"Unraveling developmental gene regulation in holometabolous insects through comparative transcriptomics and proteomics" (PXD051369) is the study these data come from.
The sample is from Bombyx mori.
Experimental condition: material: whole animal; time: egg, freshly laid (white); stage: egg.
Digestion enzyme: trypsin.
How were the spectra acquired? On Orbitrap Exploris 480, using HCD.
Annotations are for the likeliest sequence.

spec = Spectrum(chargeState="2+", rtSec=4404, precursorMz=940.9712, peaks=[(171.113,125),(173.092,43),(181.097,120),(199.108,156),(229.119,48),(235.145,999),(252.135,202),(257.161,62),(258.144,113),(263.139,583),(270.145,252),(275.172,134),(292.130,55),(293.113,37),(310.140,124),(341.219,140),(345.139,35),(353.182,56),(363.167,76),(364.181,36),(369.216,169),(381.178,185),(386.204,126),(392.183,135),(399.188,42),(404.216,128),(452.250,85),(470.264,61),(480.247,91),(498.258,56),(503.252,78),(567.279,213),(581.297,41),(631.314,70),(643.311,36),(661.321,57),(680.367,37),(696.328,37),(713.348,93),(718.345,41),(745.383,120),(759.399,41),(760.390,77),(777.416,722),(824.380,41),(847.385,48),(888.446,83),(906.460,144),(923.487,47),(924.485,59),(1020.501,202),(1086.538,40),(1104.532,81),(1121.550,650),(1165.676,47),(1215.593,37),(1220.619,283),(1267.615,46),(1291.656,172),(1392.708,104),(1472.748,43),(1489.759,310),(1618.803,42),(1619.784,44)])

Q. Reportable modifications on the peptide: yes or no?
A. No modification to report.

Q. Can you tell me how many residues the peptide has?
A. 16 amino acid residues.

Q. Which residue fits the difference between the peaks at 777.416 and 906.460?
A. Subtraction gives 129.044, which matches the residue mass of glutamate (E) (129.043).

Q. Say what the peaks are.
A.
171.113	internal AV
173.092	internal TA
181.097	internal PT-H2O
199.108	internal PT
229.119	internal VE
235.145	a2
252.135	internal PTA-H2O
257.161	y2-H2O
258.144	y2-NH3
263.139	b2
270.145	internal PTA
275.172	y2
293.113	internal YE
345.139	internal TNE
369.216	internal PTAV
386.204	y3-H2O
392.183	b3
399.188	internal EPTA
404.216	y3
470.264	internal PTAVT
503.252	internal EPLY
567.279	y4
631.314	internal PLYEQ
643.311	b6-H2O
661.321	b6
680.367	y5
745.383	y13++
759.399	y6-H2O
760.390	b7
777.416	y6
888.446	y7-H2O
906.460	y7
1020.501	y8
1104.532	b10
1121.550	y9
1220.619	y10
1291.656	y11
1392.708	y12
1489.759	y13
1618.803	y14

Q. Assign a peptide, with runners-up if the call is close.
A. YVEPTAVTNEPLYEQK
Reliability: very high, 99%